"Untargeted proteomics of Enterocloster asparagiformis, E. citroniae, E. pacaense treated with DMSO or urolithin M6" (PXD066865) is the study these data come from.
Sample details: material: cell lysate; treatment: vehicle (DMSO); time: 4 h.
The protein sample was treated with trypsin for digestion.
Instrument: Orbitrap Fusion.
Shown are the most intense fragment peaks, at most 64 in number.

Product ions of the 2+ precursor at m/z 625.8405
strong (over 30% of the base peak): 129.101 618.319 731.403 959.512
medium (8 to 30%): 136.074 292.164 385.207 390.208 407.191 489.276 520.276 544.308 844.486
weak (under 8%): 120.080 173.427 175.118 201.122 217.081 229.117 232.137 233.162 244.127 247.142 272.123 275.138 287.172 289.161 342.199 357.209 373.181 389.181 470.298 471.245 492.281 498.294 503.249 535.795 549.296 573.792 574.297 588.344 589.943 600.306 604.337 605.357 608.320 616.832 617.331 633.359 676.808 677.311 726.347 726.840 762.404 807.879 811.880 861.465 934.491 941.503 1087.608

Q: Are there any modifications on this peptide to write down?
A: No.

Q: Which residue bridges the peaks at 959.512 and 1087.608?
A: Gap 128.096: lysine (K), residue mass 128.095.

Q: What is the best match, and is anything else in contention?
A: YKDILEVTGGR
Confidence: 99%

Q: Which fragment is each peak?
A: Imm-Y = 136.07, y1 = 175.12, int(VT) = 201.12, int(DI) = 229.12, y2 = 232.14, int(KD) = 244.13, b2-NH3 = 275.14, y3 = 289.16, b2 = 292.16, int(DIL) = 342.20, y4-NH3 = 373.18, b3-H2O = 389.18, y4 = 390.21, b3 = 407.19, int(KDIL) = 470.30, int(DILE) = 471.25, y5 = 489.28, a4 = 492.28, b4-NH3 = 503.25, b4 = 520.28, y10-NH3^2 = 535.80, y10^2 = 544.31, y6-H2O = 600.31, prec-H2O^2 = 616.83, prec-NH3^2 = 617.33, y6 = 618.32, b5 = 633.36, y7 = 731.40, b6 = 762.40, y8 = 844.49, b7 = 861.47, y9-H2O = 941.50, y9 = 959.51, y10 = 1087.61

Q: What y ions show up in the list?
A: y1, y2, y3, y4, y5, y6, y7, y8, y9 and y10.

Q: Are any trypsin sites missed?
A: Missed cleavage count: 1; located after K2.

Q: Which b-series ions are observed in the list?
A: b2, b3, b4, b5, b6 and b7.

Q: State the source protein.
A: Small ribosomal subunit protein uS4 (rpsD, A0A3E2V8H2, Enterocloster citroniae), residues 146 to 156; the same sequence is also encoded elsewhere (other genes: 3).